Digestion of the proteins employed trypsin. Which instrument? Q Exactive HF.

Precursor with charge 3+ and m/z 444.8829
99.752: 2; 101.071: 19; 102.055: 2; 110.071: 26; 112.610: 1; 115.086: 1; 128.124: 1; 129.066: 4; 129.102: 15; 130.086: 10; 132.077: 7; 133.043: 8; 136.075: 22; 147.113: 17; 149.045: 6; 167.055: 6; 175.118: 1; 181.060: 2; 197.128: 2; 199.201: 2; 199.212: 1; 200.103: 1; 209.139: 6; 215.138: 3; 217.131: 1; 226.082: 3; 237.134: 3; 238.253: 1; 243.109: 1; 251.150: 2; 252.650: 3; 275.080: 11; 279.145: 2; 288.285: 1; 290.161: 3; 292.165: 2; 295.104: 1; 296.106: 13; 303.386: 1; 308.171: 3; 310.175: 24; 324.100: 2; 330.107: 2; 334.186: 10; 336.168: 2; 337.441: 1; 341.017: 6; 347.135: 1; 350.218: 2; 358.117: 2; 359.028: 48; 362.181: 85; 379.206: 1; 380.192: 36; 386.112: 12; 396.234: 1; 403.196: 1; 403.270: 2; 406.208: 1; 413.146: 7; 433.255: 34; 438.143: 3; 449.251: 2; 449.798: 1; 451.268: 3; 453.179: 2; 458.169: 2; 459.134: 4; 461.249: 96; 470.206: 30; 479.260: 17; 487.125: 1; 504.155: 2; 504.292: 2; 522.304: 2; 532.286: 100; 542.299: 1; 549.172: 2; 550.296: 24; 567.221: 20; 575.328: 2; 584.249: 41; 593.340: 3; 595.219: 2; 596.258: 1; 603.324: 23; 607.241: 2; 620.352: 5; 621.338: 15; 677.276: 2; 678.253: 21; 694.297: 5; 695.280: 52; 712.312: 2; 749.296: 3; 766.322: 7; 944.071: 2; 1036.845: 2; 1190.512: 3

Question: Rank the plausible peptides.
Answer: EIHVAAQNC[+57.0215]YK (confidence 0.99)

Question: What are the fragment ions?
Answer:
- 532.286: b5-H2O
- 461.249: b4-H2O
- 362.181: b3-H2O
- 695.280: y5-NH3
- 584.249: y4
- 380.192: b3
- 470.206: y3
- 110.071: imm(H)
- 550.296: b5
- 310.175: y2
- 603.324: b6-H2O
- 136.075: imm(Y)
- 567.221: y4-NH3
- 101.071: imm(Q)
- 147.113: y1
- 479.260: b4
- 621.338: b6
- 129.102: y1-H2O
- 296.106: int(C[+57.0215]Y-CO)
- 275.080: int(NC[+57.0215])
- 130.086: y1-NH3
- 133.043: imm(C(cam))
- 766.322: y6-NH3
- 209.139: int(HV-CO)
- 593.340: a6
- 308.171: int(HVA)
- 237.134: int(HV)
- 451.268: a4
- 438.143: int(NC[+57.0215]Y)
- 215.138: a2
- 453.179: y3-NH3
- 324.100: int(C[+57.0215]Y)
- 102.055: a1
- 712.312: y5
- 292.165: y2-H2O
- 522.304: a5
- 350.218: int(IHV)
- 251.150: int(IH)
- 243.109: int(QN)
- 379.206: int(HVAA)
- 200.103: int(AQ)